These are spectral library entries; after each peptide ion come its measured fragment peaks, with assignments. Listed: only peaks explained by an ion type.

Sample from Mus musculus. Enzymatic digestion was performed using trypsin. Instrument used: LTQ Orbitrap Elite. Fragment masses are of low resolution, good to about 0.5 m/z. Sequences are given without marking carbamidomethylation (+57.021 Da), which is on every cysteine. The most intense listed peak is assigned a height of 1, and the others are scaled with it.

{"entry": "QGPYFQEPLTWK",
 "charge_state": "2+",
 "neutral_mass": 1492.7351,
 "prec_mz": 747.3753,
 "productMz": [429.15, 434.32, 576.24, 644.35, 645.46, 654.84, 683.42, 738.45, 773.34, 832.48, 833.37, 884.41, 901.46, 1048.59],
 "rel": [0.08, 0.05, 0.11, 0.22, 0.05, 0.19, 0.04, 1.00, 0.11, 0.05, 0.13, 0.05, 0.19, 0.09],
 "annotation": ["b4-NH3+", "y3+", "b5-NH3+", "y5+", "y5+ isotope", "y10++", "y11++", "prec-H2O++", "y6+", "b7-H2O+", "b7-NH3+", "y7-NH3+", "y7+", "y8+"]}
Probability correct: 0.99